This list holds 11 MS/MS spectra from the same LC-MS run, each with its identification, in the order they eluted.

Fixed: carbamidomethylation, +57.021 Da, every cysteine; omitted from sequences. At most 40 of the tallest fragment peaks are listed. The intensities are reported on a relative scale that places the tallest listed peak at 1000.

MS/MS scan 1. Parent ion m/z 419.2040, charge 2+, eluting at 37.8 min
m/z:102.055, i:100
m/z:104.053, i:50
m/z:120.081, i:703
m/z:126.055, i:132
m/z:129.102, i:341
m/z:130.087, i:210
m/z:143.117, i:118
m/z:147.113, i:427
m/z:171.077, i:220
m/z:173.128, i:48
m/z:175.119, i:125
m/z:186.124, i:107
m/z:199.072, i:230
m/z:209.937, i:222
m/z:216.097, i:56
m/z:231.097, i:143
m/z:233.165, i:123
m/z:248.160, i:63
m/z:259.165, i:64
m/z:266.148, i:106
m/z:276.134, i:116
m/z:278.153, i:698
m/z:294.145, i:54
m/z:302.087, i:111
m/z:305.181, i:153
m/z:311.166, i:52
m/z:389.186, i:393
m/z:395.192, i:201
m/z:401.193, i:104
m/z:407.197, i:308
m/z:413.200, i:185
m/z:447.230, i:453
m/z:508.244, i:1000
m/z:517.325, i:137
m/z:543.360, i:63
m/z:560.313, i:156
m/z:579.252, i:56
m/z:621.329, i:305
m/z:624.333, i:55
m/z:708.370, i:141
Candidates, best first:
- ESLTEMK (0.99)
Modifications: none | Error: -1.8 ppm | Matched intensity: 53% | Backbone bonds with an ion: 5 of 6
Identified fragments:
- 102.06: a1
- 104.05: immonium M
- 129.10: y1-H2O
- 130.09: y1-NH3
- 147.11: y1
- 199.07: b2-H2O
- 231.10: internal-TE
- 278.15: y2
- 311.17: y5^2+
- 389.19: y3-H2O
- 407.20: y3
- 413.20: b4-H2O
- 508.24: y4
- 621.33: y5

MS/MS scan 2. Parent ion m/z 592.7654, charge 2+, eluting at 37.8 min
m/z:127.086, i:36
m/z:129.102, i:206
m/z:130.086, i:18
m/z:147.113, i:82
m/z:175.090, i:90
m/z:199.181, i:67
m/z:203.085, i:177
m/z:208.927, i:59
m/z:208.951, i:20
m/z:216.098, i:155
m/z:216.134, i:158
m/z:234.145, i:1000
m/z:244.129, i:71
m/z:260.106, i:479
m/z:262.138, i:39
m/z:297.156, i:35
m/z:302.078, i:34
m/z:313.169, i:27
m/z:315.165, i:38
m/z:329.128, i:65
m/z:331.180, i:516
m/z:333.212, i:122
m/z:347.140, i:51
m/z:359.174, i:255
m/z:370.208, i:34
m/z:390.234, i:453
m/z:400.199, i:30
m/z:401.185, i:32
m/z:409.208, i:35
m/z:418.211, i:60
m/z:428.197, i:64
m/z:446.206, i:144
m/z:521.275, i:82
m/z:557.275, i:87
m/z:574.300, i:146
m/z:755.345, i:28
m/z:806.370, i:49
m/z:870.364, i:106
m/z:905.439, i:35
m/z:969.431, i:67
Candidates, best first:
- TNVDM[Oxidation]QAFDK (0.90)
Modifications: oxidation on M5 | Error: -1.4 ppm | Matched intensity: 18% | Backbone bonds with an ion: 6 of 9
Identified fragments:
- 129.10: y1-H2O
- 130.09: y1-NH3
- 147.11: y1
- 216.10: b2
- 244.13: y2-H2O
- 262.14: y2
- 297.16: b3-H2O
- 315.17: b3
- 409.21: y3
- 755.35: y6
- 806.37: y7-CH4SO
- 870.36: y7
- 905.44: y8-CH4SO
- 969.43: y8

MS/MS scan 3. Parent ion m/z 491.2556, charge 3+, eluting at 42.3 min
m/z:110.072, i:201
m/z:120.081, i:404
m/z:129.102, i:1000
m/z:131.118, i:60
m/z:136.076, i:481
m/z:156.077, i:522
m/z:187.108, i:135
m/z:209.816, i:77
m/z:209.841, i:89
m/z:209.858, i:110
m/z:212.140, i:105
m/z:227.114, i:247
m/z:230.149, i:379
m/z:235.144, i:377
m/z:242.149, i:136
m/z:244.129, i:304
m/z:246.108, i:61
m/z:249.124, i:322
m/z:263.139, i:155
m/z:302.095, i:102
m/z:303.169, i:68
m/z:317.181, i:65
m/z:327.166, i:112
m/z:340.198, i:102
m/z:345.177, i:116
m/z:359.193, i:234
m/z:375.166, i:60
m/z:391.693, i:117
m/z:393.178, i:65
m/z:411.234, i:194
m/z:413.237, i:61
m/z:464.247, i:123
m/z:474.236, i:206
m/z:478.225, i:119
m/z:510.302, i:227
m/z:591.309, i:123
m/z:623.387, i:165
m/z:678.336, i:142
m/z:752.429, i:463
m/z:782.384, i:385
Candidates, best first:
- YVIQSVPTNEHGK (0.90)
Modifications: none | Error: -1.2 ppm | Matched intensity: 35% | Backbone bonds with an ion: 3 of 12
Identified fragments:
- 110.07: immonium H
- 129.10: y1-H2O
- 136.08: immonium Y
- 187.11: y2-NH3
- 235.14: a2
- 263.14: b2
- 391.69: y7^2+
- 591.31: b5
- 782.38: y7

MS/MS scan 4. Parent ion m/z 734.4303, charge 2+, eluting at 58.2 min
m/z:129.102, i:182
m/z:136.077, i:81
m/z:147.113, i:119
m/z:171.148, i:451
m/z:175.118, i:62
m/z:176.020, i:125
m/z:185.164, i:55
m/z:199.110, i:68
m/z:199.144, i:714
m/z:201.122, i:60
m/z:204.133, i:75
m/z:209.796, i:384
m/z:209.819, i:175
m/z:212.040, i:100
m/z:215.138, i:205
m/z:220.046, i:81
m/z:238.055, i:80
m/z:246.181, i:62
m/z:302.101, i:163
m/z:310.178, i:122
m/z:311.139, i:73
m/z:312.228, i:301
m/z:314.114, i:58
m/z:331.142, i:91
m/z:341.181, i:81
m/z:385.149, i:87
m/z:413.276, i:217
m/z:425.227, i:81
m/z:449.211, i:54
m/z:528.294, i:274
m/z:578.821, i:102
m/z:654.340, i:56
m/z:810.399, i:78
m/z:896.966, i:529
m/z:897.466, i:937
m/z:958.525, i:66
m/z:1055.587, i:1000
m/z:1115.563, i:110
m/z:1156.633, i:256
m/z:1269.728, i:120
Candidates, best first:
- VVLTPTQQQNIVK (0.99)
Modifications: none | Error: +0.3 ppm | Matched intensity: 51% | Backbone bonds with an ion: 6 of 12
Identified fragments:
- 129.10: y1-H2O
- 147.11: y1
- 171.15: a2
- 199.14: b2
- 215.14: internal-LT
- 246.18: y2
- 312.23: b3
- 413.28: b4
- 528.29: y9^2+
- 578.82: y10^2+
- 958.53: y8
- 1055.59: y9
- 1156.63: y10
- 1269.73: y11

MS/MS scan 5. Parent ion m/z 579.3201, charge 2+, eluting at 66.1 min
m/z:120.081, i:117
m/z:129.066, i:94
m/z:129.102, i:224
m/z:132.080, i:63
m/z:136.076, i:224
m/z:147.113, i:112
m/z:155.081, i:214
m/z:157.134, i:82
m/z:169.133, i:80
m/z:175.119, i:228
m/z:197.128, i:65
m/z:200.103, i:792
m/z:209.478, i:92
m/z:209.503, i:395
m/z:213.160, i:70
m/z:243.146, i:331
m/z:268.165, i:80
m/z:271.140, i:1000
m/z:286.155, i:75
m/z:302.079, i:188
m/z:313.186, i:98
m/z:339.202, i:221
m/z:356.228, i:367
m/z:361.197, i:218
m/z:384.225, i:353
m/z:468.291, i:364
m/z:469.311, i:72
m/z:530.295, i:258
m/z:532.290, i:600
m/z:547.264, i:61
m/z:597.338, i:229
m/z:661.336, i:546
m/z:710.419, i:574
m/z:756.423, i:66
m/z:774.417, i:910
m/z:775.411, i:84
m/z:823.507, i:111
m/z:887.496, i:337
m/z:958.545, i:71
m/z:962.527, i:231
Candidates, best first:
- AGAAILEPIM[Oxidation]R (0.99)
Modifications: oxidation on M10 | Error: -1.5 ppm | Matched intensity: 68% | Backbone bonds with an ion: 7 of 10
Identified fragments:
- 129.07: b2
- 175.12: y1
- 200.10: b3
- 243.15: a4
- 271.14: b4
- 313.19: internal-GAAI
- 356.23: a5
- 384.23: b5
- 468.29: y4-CH4SO
- 532.29: y4
- 597.34: y5-CH4SO
- 661.34: y5
- 710.42: y6-CH4SO
- 774.42: y6
- 823.51: y7-CH4SO
- 887.50: y7
- 958.55: y8

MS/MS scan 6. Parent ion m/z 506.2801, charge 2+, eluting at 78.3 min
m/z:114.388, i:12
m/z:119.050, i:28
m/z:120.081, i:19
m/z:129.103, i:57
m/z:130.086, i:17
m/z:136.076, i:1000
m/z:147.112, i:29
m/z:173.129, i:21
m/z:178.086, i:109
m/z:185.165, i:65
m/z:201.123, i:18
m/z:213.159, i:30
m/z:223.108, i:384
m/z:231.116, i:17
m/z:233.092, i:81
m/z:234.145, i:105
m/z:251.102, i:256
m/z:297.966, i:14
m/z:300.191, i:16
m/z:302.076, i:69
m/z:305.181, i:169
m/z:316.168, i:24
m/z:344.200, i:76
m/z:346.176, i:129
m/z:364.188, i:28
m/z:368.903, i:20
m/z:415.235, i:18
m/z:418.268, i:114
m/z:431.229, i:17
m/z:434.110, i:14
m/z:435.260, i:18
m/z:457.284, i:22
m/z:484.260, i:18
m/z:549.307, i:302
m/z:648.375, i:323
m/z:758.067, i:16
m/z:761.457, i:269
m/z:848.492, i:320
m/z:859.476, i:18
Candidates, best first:
- YSLVMLASK (0.99)
Modifications: none | Error: -1.4 ppm | Matched intensity: 91% | Backbone bonds with an ion: 8 of 8
Identified fragments:
- 129.10: y1-H2O
- 130.09: y1-NH3
- 136.08: immonium Y
- 147.11: y1
- 185.17: internal-LV-CO
- 201.12: y4-NH3^2+
- 213.16: internal-LV
- 223.11: a2
- 231.12: internal-VM
- 233.09: b2-H2O
- 234.15: y2
- 251.10: b2
- 300.19: internal-SLV
- 305.18: y3
- 316.17: internal-MLA
- 344.20: internal-LVM
- 346.18: b3-H2O
- 364.19: b3
- 415.24: internal-VMLA
- 418.27: y4
- 431.23: internal-SLVM
- 457.28: internal-LVML
- 549.31: y5
- 648.38: y6
- 761.46: y7
- 848.49: y8

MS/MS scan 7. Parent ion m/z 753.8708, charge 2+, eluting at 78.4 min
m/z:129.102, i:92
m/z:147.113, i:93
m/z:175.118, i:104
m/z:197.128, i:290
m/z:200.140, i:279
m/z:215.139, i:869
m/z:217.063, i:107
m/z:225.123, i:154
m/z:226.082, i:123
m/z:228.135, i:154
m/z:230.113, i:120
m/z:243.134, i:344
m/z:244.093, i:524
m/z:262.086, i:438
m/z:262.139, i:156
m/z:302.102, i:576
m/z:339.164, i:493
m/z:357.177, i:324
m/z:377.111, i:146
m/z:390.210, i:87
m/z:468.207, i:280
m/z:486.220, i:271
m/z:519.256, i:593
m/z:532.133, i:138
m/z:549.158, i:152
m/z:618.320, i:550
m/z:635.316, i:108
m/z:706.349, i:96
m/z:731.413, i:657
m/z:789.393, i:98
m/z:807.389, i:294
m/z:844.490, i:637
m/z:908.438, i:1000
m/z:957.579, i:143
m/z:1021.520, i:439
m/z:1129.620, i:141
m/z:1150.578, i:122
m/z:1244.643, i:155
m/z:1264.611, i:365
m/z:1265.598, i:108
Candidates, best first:
- EINELTTAEMLDK (0.99)
Modifications: none | Error: -0.8 ppm | Matched intensity: 56% | Backbone bonds with an ion: 9 of 12
Identified fragments:
- 129.10: y1-H2O
- 147.11: y1
- 200.14: internal-IN-CO
- 215.14: a2
- 225.12: b2-H2O
- 226.08: internal-NE-H2O
- 228.14: internal-IN
- 243.13: b2
- 244.09: internal-NE
- 262.14: y2
- 339.16: b3-H2O
- 357.18: b3
- 468.21: b4-H2O
- 486.22: b4
- 635.32: y5
- 706.35: y6
- 789.39: y7-H2O
- 807.39: y7
- 908.44: y8
- 1021.52: y9
- 1150.58: y10
- 1264.61: y11

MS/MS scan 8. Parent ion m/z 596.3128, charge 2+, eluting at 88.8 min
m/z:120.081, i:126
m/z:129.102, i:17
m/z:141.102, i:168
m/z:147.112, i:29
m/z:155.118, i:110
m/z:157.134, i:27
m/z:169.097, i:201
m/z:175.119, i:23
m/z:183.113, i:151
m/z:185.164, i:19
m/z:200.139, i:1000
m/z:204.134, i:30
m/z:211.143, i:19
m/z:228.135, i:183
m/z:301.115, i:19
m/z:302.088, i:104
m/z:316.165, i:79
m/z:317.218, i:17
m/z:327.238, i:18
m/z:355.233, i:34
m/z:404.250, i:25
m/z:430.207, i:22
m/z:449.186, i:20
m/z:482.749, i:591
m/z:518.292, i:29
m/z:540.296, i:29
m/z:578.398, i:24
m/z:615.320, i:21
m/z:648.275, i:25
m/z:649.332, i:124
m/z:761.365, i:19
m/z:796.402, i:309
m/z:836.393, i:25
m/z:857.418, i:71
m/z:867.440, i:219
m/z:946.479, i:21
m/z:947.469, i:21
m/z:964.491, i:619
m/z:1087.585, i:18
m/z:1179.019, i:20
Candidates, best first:
- NLPAFMNSLGK (0.99)
Modifications: none | Error: -0.6 ppm | Matched intensity: 83% | Backbone bonds with an ion: 9 of 10
Identified fragments:
- 120.08: immonium F
- 129.10: y1-H2O
- 141.10: internal-PA-CO
- 147.11: y1
- 169.10: internal-PA
- 200.14: a2
- 204.13: y2
- 211.14: internal-LP
- 228.14: b2
- 316.17: y6-H2O^2+
- 317.22: y3
- 404.25: y4
- 482.75: y9^2+
- 518.29: y5
- 649.33: y6
- 796.40: y7
- 867.44: y8
- 946.48: y9-H2O
- 947.47: y9-NH3
- 964.49: y9

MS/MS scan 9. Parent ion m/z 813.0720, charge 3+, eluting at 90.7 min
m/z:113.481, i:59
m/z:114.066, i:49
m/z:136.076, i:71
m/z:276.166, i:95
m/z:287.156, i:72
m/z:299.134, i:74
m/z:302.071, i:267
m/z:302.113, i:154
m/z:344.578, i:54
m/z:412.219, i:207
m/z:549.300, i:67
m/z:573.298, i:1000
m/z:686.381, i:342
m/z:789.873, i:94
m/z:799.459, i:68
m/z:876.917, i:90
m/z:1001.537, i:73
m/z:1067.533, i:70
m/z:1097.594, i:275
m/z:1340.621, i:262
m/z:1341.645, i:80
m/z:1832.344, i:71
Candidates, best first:
- YLYHTEFLSGEPSNLLPAETR (0.90)
Modifications: none | Error: -0.8 ppm | Matched intensity: 71% | Backbone bonds with an ion: 5 of 20
Identified fragments:
- 136.08: immonium Y
- 276.17: y2
- 287.16: y5^2+
- 299.13: internal-PSN
- 412.22: a3
- 549.30: y10^2+
- 573.30: y5
- 686.38: y6
- 799.46: y7
- 1097.59: y10
- 1340.62: b11

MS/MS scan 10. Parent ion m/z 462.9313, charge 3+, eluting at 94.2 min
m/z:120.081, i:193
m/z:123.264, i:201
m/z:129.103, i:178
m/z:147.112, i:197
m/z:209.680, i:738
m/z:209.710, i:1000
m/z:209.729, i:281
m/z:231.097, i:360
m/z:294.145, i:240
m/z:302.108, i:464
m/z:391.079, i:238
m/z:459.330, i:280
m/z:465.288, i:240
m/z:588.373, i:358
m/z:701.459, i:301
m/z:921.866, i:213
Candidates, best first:
- ENLTEVLEALKK (0.90)
Modifications: none | Error: -3.3 ppm | Matched intensity: 28% | Backbone bonds with an ion: 5 of 11
Identified fragments:
- 129.10: y1-H2O
- 147.11: y1
- 459.33: y4
- 465.29: y8^2+
- 588.37: y5
- 701.46: y6

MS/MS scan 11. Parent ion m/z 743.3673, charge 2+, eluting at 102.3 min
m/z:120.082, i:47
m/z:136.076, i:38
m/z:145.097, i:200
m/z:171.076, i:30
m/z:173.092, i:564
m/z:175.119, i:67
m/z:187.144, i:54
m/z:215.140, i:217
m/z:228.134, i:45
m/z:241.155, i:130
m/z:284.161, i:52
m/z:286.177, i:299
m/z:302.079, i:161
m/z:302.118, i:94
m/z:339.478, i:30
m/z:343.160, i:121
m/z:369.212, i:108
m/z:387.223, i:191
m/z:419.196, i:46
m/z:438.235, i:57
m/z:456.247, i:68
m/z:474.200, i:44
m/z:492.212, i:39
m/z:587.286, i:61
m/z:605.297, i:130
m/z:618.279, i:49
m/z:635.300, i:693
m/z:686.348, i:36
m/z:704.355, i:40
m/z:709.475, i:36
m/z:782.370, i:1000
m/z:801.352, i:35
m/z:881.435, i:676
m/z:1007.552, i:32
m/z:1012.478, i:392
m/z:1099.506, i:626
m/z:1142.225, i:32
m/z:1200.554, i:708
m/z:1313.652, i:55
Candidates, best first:
- TAITSMVFPTMMR (0.99)
Modifications: none | Error: +0.7 ppm | Matched intensity: 86% | Backbone bonds with an ion: 8 of 12
Identified fragments:
- 120.08: immonium F
- 145.10: a2
- 173.09: b2
- 175.12: y1
- 187.14: internal-IT-CO
- 215.14: internal-IT
- 286.18: b3
- 369.21: b4-H2O
- 387.22: b4
- 419.20: internal-TSMV
- 456.25: b5-H2O
- 587.29: b6-H2O
- 605.30: b6
- 618.28: y5-NH3
- 635.30: y5
- 686.35: b7-H2O
- 782.37: y6
- 881.44: y7
- 1012.48: y8
- 1099.51: y9
- 1200.55: y10
- 1313.65: y11

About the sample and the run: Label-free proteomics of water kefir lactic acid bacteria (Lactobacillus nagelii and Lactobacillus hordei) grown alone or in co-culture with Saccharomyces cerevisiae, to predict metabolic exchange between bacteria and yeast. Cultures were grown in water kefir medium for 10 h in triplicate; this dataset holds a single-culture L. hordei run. Cultures TCA-precipitated, acetone washed, urea lysis with glass-bead disruption, DTT reduction, chloroacetamide alkylation, trypsin digestion, C18 desalting; nanoLC C18 120 min gradient on Q Exactive HF, data-dependent HCD, label-free. Sample details: organism: Liquorilactobacillus hordei; strain: TMW 1.1822; material: whole culture cells; treatment: none (single culture); time: 10 hour; medium: water kefir medium. enzyme=trypsin. Tandem mass spectra were obtained on Q Exactive HF by means of HCD fragmentation.